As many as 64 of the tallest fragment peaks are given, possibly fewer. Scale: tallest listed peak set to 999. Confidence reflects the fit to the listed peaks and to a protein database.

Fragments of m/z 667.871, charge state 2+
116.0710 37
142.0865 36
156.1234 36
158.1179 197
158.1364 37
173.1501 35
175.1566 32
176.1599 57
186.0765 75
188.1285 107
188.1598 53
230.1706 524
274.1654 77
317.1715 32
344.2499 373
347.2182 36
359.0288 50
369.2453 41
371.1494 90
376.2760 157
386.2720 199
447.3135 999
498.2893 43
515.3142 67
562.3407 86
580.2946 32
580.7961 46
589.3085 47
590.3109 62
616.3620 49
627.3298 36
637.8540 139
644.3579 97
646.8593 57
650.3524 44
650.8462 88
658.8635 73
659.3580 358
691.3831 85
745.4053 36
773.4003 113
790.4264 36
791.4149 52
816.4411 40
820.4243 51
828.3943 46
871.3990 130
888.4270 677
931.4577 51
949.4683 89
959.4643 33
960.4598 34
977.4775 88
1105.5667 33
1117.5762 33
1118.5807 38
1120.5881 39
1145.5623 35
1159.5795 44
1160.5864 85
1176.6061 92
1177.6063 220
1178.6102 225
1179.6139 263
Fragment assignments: 230.1706 [whole tag]; 376.2760 [y1]; 386.2720 [b1]; 447.3135 [y2]; 498.2893 [b2-17]; 515.3142 [b2]; 562.3407 [y3]; 616.3620 [a3]; 627.3298 [b3-17]; 644.3579 [b3]; 658.8635 [parent-18^2]; 659.3580 [parent-17^2]; 691.3831 [y4]; 745.4053 [a4]; 773.4003 [b4]; 820.4243 [y5]; 871.3990 [b5-17]; 888.4270 [b5]; 931.4577 [y6-18]; 949.4683 [y6]; 959.4643 [b6]; 960.4598 [b6+i]
Ranking:
1. [+229.1629]-REEEDAK[+229.1629] (confidence 99%)
Modified residues: a TMT 6/10/11-plex tag on the N-terminus and a TMT 6/10/11-plex tag on K7
Molecular formula: C50[13C]8H97N13[15N]2O20
Calculated mass: 1333.7243 Da
Share of listed intensity explained: 55%
Bond coverage: 6 of 6
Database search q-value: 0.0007
From protein: Troponin T, fast skeletal muscle (Tnnt3, Q9QZ47)
Position in protein: 142-148

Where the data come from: Organism(s): Mus musculus. Sample details: strain: C57BL/6 background; material: tibialis anterior muscle; health: mixed: healthy and Duchenne muscular dystrophy models; multiplexed genotypes: wild type, mdx, mdx52 (3 mice each); fraction: IEF fraction 43. The peptides come from proteins digested with trypsin. Measured on Q Exactive (HCD).